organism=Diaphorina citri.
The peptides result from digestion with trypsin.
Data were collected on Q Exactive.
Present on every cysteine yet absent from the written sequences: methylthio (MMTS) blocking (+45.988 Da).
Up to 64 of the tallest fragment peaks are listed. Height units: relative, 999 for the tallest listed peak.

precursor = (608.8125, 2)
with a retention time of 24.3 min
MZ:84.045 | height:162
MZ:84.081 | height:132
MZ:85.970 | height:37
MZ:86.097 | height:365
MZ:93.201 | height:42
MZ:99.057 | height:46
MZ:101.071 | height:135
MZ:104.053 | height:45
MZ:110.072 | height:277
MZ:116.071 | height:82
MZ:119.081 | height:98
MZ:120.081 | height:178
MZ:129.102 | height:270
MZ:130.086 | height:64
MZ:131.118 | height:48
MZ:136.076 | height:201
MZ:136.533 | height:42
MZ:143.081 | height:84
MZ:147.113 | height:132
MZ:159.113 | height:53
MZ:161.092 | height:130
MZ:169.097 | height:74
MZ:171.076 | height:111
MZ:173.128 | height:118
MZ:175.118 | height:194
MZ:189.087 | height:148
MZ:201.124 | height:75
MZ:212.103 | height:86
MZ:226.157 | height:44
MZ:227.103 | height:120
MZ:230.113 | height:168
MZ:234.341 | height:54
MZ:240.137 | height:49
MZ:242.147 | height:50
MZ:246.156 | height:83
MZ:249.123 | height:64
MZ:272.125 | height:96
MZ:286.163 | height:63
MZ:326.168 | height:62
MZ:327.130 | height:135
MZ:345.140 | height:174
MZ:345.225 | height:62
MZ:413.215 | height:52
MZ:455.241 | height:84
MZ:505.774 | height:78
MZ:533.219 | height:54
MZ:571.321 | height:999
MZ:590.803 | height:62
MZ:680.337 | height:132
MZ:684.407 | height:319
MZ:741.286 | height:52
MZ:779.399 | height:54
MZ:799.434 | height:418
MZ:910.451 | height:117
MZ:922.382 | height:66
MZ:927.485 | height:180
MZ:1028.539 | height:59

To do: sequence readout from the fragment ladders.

Since the precursor at m/z 608.8125 has charge 2+, its neutral mass is 1215.610 Da.

y series from the C-terminal end, starting value H2O + H+ (19.018):
y1 175.118: +156.100 = R
y2 246.156: +71.038 = A
y3 345.225: +99.069 = V
y5 571.321: +226.096 = possibly E + P (order not shown)
y6 684.407: +113.086 = L/I
y7 799.434: +115.027 = D
y8 927.485: +128.051 = Q
y9 1028.539: +101.054 = T
What is left from the last y ion to MH+: 188.08 = possibly G + M, or S + T (order not shown)

b series, N-terminal end first, starting from the mass of a proton (1.007):
b2 189.087: +188.080 = possibly G + M, or S + T (order not shown)
b? 533.219: +344.132 = an open gap

Reading, N- to C-terminus: [188.080 Da]TQDL[226.096 Da]VAR (unresolved stretches are given as masses). L is written for L/I.

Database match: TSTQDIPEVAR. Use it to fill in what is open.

TS accounts for the 188.080 gap (calc. 188.080).
PE accounts for the 226.096 gap (calc. 226.095).
Calculated mass 1215.610 Da; observed 1215.610 Da.

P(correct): 0.99
Peak annotations: 571.321 -> y5+, 799.434 -> y7+, 86.097 -> imm L/I, 684.407 -> y6+, 175.118 -> y1+, 927.485 -> y8+, 345.140 -> TQD internal, 230.113 -> TQ internal, 84.045 -> imm E-H2O, 189.087 -> b2+, 101.071 -> imm Q, 327.130 -> TQD-H2O internal, 161.092 -> a2+, 227.103 -> PE internal, 910.451 -> y8-NH3+, 171.076 -> b2-H2O+, 272.125 -> b3-H2O+, 212.103 -> TQ-H2O internal, 455.241 -> y8-H2O++, 246.156 -> y2+, 505.774 -> y9-H2O++, 286.163 -> y5++, 345.225 -> y3+, 1028.539 -> y9+, 533.219 -> b5+